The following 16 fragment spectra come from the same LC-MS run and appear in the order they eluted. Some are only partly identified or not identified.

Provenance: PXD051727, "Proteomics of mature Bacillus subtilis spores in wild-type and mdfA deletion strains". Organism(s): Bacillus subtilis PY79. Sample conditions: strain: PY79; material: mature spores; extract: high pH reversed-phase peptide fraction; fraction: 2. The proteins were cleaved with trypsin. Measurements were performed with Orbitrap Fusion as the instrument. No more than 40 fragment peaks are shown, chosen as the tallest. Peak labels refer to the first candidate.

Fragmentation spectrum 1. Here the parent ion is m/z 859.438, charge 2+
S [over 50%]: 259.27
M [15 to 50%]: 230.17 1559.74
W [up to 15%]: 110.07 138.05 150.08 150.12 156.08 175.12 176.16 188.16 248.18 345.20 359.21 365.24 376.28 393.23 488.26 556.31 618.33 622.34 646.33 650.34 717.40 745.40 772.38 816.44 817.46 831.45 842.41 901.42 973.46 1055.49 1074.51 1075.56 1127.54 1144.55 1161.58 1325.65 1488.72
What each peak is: y1 175.12, y11 1161.58, b1 393.23, b2 556.31, b4 772.38, b5 901.42, b8 1144.55, b7-18 1055.49, a1 365.24, tag ion 230.17
First choice: [TMT6plex]-YYSEEATAPTTVR selected as M+1
Confidence in the match: almost certain
Other possibilities: none in contention
Formula: C73[13C]4H118N17[15N]O26; Explained intensity: 29%; Organism: Bacillus subtilis; Residues whose order the peaks leave open: S3-E4, A6-A8, P9-V12

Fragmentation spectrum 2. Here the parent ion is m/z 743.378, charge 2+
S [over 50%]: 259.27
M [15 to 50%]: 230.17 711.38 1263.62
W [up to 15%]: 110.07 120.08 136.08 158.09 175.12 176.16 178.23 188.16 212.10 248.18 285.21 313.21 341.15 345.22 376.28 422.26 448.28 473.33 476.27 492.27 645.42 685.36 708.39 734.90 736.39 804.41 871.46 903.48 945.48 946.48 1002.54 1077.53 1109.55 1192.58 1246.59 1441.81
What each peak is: y1 175.12, y3 345.22, y6 685.36, y8 945.48, y1-17 158.09, b2-64 476.27, b4-64 736.39, imm(Y) 136.08, tag ion 230.17, y8+i 946.48
First choice: [TMT6plex]-M[Oxidation]YPYPNEIGR selected as M+1
Confidence in the match: more likely than not
Other possibilities: none in contention

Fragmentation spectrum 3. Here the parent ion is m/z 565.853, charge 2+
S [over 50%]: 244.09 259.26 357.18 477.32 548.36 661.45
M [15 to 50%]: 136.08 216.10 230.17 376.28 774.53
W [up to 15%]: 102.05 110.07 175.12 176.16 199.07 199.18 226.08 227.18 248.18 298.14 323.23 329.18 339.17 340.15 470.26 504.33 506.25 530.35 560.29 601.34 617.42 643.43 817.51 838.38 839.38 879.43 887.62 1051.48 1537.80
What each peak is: y1 376.28, y2 477.32, y3 548.36, y4 661.45, y5 774.53, y6 887.62, b2 244.09, b3 357.18, b4 470.26, y3-18 530.35, y4-18 643.43, b2-18 226.08, b3-18 339.17, b3-17 340.15, a2 216.10, a3 329.18, internal LI-28 199.18, internal LI 227.18, imm(E) 102.05, tag ion 230.17
First choice: NELIIATK[TMT6plex]
Confidence in the match: almost certain
Other possibilities: none in contention
Formula: C48[13C]4H92N11[15N]O15; Explained intensity: 72%; Organism: Bacillus subtilis; Residues whose order the peaks leave open: N1-E2

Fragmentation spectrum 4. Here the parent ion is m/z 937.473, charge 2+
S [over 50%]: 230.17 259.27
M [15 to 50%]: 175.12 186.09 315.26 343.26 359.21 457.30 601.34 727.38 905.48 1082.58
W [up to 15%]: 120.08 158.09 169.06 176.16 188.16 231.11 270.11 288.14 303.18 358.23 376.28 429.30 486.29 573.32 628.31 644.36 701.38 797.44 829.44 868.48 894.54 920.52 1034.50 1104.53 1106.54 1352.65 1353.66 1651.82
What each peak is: y1 175.12, b1 343.26, b2 457.30, b5 797.44, b6 868.48, b8 1082.58, y1-17 158.09, y3-64 359.21, y6-64 628.31, y7-64 727.38, y13-64 1352.65, a1 315.26, a2 429.30, internal PGD 270.11, tag ion 230.17, y13-64+i 1353.66
First choice: [TMT6plex]-LNPNEAVDVPGDM[Oxidation]TR selected as M+1
Confidence in the match: more likely than not
Other possibilities: [TMT6plex]-LNPNEAVDVP[Oxidation]GDMTR selected as M+1, less likely
The doubt is over which residue is modified.
Organism: Bacillus subtilis

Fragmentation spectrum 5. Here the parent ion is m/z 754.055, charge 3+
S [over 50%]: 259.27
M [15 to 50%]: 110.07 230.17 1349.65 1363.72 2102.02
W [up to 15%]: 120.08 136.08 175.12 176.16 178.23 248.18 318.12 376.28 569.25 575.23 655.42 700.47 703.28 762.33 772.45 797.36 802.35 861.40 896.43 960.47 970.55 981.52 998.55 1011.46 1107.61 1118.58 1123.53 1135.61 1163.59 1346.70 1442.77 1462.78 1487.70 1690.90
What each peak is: y1 175.12, y4 569.25, y6 797.36, y7 896.43, y8 1011.46, y12 1487.70, b5 772.45, b7 998.55, b8 1135.61, b10 1363.72, b11 1462.78, b13 1690.90, y2-17 318.12, b7-17 981.52, b8-17 1118.58, b10-17 1346.70, a7 970.55, a8 1107.61, imm(H) 110.07, imm(Y) 136.08, tag ion 230.17
First choice: [TMT6plex]-LTGRDPEHIDVVEAYC[Carbamidomethyl]R selected as M+1
Confidence in the match: almost certain
Other possibilities: none in contention
Formula: C94[13C]4H156N27[15N]O31S; Explained intensity: 49%; Organism: Bacillus subtilis; Residues whose order the peaks leave open: L1-D5, P6-E7, V12-E13, A14-C16

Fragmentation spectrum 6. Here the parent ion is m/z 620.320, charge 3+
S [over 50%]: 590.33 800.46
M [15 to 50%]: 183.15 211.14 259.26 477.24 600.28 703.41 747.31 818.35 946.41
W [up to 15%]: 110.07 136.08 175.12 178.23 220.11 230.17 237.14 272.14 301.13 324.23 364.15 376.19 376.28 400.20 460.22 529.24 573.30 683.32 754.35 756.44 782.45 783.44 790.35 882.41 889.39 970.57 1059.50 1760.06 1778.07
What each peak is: y1 175.12, y3 376.19, y4 477.24, y5 590.33, y6 703.41, y7 800.46, y9 970.57, b2 237.14, b3 400.20, b4 529.24, b5 600.28, b6 747.31, b7 818.35, b8 889.39, b9 946.41, b10 1059.50, y2-17 272.14, y4-17 460.22, y5-17 573.30, y7-18 782.45, y7-17 783.44, b6-64 683.32, b7-64 754.35, b9-64 882.41, a7 790.35, internal LP-28 183.15, internal LP 211.14, internal HY 301.13, internal LPI 324.23, internal YEA 364.15, imm(H) 110.07, imm(Y) 136.08
First choice: VHYEAM[Oxidation]AAGLPIITSNR
Confidence in the match: almost certain
Other possibilities: none in contention
Formula: C81H131N23O25S; Explained intensity: 91%; Organism: Bacillus subtilis; Residues whose order the peaks leave open: V1-H2, S15-N16

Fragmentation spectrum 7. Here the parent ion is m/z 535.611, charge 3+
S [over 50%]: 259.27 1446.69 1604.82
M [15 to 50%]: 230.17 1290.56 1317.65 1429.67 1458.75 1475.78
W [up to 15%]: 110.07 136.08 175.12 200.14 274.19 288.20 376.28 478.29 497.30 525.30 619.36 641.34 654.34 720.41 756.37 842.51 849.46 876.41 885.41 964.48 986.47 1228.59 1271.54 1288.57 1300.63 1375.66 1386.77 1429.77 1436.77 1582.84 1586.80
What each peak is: y3 641.34, y4 756.37, y5 885.41, y8 1228.59, b2 478.29, b4 720.41, b5 849.46, b6 964.48, prec 1604.82, tag ion 230.17
First choice: [TMT6plex]-FTLEEDK[TMT6plex]NE plus a sodium ion in place of a proton (+21.982 Da), site not determined
Confidence in the match: about even
Other possibilities: none in contention

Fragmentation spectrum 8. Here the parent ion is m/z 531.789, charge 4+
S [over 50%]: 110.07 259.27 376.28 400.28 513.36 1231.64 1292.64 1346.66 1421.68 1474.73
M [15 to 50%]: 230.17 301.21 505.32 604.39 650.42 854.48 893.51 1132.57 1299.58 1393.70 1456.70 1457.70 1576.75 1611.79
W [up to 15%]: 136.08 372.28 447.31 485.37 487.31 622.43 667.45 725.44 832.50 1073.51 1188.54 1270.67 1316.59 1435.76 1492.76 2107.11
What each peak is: y1 376.28, y2 505.32, y3 604.39, y5 832.50, y7 1132.57, y8 1231.64, y9 1346.66, y10 1474.73, y11 1611.79, b1 301.21, b2 400.28, b3 513.36, b4 650.42, b6 893.51, b9 1292.64, b10 1421.68, y2-18 487.31, y10-17 1457.70, a2 372.28, a3 485.37, a4 622.43, a10 1393.70, imm(H) 110.07, imm(Y) 136.08, tag ion 230.17
First choice: [TMT6plex]-AVIHQDVYDEVVEK[TMT6plex] and a sodium ion in place of a proton (+21.982 Da), position not fixed by the fragments
Confidence in the match: highly likely
Other possibilities: none in contention
Organism: Bacillus subtilis

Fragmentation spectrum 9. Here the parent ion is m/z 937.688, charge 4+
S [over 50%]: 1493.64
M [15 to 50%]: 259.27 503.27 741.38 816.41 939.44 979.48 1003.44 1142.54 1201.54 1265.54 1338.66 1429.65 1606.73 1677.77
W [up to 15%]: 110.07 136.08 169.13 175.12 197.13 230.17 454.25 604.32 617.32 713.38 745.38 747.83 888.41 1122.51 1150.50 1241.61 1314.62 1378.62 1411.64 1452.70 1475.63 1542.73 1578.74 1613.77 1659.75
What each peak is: y1 175.12, y4 454.25, y5 617.32, y6 745.38, y7 816.41, y8 979.48, y9 1142.54, y10 1241.61, y11 1338.66, y12 1452.70, b3 503.27, b4 604.32, b5 741.38, b6 888.41, b7 1003.44, b8 1150.50, b9 1265.54, b10 1378.62, b11 1493.64, b12 1606.73, b13 1677.77, b7-64 939.44, b9-64 1201.54, b10-64 1314.62, b11-64 1429.65, b11-18 1475.63, b12-64 1542.73, b13-64 1613.77, b13-18 1659.75, a5 713.38, a8 1122.51, a12 1578.74, internal PV-28 169.13, internal PV 197.13, imm(H) 110.07, imm(Y) 136.08, tag ion 230.17
First choice: [TMT6plex]-SADTHM[Oxidation]DFDLDLAVSTSNENPVYYAQYAHAR selected as M+1
Confidence in the match: highly likely
Other possibilities: none in contention
Formula: C160[13C]4H241N42[15N]O56S; Explained intensity: 95%; Organism: Bacillus subtilis; Residues whose order the peaks leave open: S1-D3, V14-E19, A28-A30

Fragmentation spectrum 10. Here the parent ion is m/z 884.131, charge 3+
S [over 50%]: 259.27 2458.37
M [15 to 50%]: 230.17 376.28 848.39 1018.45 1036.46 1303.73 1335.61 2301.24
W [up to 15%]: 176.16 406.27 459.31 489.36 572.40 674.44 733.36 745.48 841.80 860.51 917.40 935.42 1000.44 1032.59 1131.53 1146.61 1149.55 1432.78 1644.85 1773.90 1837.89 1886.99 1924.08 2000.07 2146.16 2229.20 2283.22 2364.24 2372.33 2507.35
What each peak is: y1 376.28, y2 489.36, y4 674.44, y5 745.48, y6 860.51, y8 1032.59, b5 733.36, b6 848.39, b7 935.42, b8 1036.46, b9 1149.55, b11 1335.61, b7-18 917.40, b8-18 1018.45, b9-18 1131.53, tag ion 230.17
First choice: [TMT6plex]-SGETEDSTIADIAVATN[Deamidated]AGQIK[TMT6plex]
Confidence in the match: almost certain
Other possibilities: none in contention
Formula: C106[13C]8H190N26[15N]2O43; Explained intensity: 38%; Organism: Bacillus subtilis; Residues whose order the peaks leave open: S1-E5, A10-D11, I12-V14, A15-T16, G19-Q20

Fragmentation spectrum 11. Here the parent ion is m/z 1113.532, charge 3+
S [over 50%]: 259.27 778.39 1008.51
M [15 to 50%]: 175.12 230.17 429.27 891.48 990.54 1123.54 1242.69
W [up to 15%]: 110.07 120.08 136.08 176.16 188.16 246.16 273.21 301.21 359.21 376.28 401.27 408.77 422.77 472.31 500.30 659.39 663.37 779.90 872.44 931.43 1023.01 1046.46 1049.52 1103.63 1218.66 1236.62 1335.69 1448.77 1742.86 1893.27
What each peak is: y1 175.12, y2 246.16, b1 359.21, b4^2 422.77, b7 1242.69, b12^2 872.44, b15^2 1023.01, y7-64 931.43, y8-64 1046.46, b16-18^2 1049.52, imm(F) 120.08, imm(Y) 136.08, tag ion 230.17
First choice: [TMT6plex]-EAGK[TMT6plex]PWN[Deamidated]EADADTAEAIDFM[Oxidation]EYYAR
Confidence in the match: more likely than not
Other possibilities: [TMT6plex]-EAGK[TMT6plex]PWNEADADTAEAIDFM[Oxidation]EYYAR selected as M+1, less likely
The extra dalton could be deamidation or an isotope peak.
Organism: Bacillus subtilis

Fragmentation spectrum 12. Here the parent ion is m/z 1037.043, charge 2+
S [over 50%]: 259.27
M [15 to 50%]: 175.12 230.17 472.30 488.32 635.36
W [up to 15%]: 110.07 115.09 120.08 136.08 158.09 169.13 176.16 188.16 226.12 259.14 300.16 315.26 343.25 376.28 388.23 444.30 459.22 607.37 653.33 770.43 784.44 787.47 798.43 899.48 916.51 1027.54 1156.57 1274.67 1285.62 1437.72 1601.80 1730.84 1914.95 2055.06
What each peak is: y1 175.12, y4 488.32, y7 787.47, y8 916.51, y11 1274.67, y12 1437.72, b1 343.25, b2 472.30, b3 635.36, b4 798.43, b5 899.48, b6 1027.54, b7 1156.57, b8 1285.62, y1-17 158.09, y2-17 259.14, a1 315.26, a2 444.30, a3 607.37, a4 770.43, internal LAD 300.16, imm(Y) 136.08, tag ion 230.17
First choice: [TMT6plex]-LEYYTQEELADIVTR selected as M+1
Confidence in the match: almost certain
Other possibilities: none in contention
Formula: C90[13C]4H147N20[15N]O31; Explained intensity: 59%; Organism: Bacillus subtilis; Residues whose order the peaks leave open: L9-D11, I12-T14

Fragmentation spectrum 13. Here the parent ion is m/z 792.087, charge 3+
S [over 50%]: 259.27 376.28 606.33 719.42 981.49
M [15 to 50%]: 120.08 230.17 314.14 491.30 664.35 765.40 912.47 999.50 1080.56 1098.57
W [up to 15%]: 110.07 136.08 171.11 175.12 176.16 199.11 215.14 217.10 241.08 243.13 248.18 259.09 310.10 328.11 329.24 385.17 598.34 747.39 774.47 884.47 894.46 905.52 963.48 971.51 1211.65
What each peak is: y1 376.28, y2 491.30, y3 606.33, y4 719.42, y6 905.52, b1 329.24, b4 664.35, b5 765.40, b6 912.47, b7 999.50, b8 1098.57, b9 1211.65, b5-18 747.39, b6-18 894.46, b7-18 981.49, b8-18 1080.56, a6 884.47, a7 971.51, internal LE-28 215.14, internal EE-18 241.08, internal LE 243.13, internal EE 259.09, imm(F) 120.08, imm(Y) 136.08, tag ion 230.17
First choice: [TMT6plex]-VYGDTFSVLEESVLN[Deamidated]DK[TMT6plex]
Confidence in the match: almost certain
Other possibilities: none in contention
Formula: C101[13C]8H170N20[15N]2O36; Explained intensity: 77%; Organism: Bacillus subtilis; Residues whose order the peaks leave open: Y2-D4, S12-V13

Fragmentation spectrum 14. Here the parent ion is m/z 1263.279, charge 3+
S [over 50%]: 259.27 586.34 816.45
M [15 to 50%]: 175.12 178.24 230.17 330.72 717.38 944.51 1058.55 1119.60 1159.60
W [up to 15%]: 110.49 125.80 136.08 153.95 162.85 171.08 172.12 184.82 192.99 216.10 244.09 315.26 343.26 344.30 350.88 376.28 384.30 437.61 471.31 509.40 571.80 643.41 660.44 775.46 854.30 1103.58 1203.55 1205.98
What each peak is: y1 175.12, y3 660.44, y3^2 330.72, y4 775.46, y8 1119.60, b1 343.26, b2 471.31, b3 586.34, b4 717.38, b5 816.45, b6 944.51, b7 1058.55, b8 1159.60, y3-17 643.41, a1 315.26, internal NT 216.10, internal QD 244.09, tag ion 230.17
First choice: [TMT6plex]-LQDMVQNTIENIEEAEASM[Oxidation]EFASGEDK[TMT6plex]QR selected as M+1
Confidence in the match: highly likely
Other possibilities: none in contention
Formula: C152[13C]8H258N40[15N]2O59S2; Explained intensity: 61%; Organism: Bacillus subtilis; Residues whose order the peaks leave open: I9-F21, A22-E25, K27-Q28

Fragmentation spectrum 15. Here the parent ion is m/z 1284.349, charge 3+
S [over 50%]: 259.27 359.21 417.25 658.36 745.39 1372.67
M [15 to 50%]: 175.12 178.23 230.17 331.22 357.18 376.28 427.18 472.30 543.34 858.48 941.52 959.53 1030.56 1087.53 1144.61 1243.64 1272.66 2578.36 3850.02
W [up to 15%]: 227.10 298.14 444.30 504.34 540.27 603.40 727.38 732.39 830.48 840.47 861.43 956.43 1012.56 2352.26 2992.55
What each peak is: y1 175.12, y3 417.25, y6 732.39, y7 861.43, y9 1087.53, y11 1372.67, y20 2352.26, y22 2578.36, y26 2992.55, b1 359.21, b2 472.30, b3 543.34, b4 658.36, b5 745.39, b6 858.48, b7 959.53, b8 1030.56, b9 1144.61, b10 1272.66, b5-18 727.38, b6-18 840.47, b7-18 941.52, b8-18 1012.56, a1 331.22, a2 444.30, a6 830.48, prec 3850.02, internal PE 227.10, internal PEA 298.14, internal PEAE 427.18, internal PEAEL 540.27, tag ion 230.17
First choice: [TMT6plex]-EIAN[Deamidated]SITANQPEAELIVLLIDERPEEVTDIER selected as M+1
Confidence in the match: highly likely
Other possibilities: none in contention
Formula: C164[13C]4H278N41[15N]O60; Explained intensity: 81%; Organism: Bacillus subtilis; Residues whose order the peaks leave open: P11-E12, A13-D21, E22-R23, P24-E25, V27-D29, I30-E31

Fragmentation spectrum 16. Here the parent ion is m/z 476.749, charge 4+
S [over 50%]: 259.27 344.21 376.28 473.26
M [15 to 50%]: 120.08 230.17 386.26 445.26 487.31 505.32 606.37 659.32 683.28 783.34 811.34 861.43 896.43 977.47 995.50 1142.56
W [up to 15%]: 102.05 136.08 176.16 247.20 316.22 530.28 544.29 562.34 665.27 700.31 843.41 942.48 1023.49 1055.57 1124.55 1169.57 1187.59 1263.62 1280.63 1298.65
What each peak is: y1 376.28, y2 505.32, y3 606.37, b1 344.21, b2 473.26, b3 544.29, b4 683.28, b5 811.34, b7 1023.49, y2-18 487.31, b4-18 665.27, a1 316.22, a2 445.26, a5 783.34, a7 995.50, imm(E) 102.05, imm(F) 120.08, tag ion 230.17
First choice: [TMT6plex]-NEADQLVFQTEK[TMT6plex] with an aluminium ion in place of three protons (+23.958 Da) (unlocalised)
Confidence in the match: highly likely
Other possibilities: none in contention
Organism: Bacillus subtilis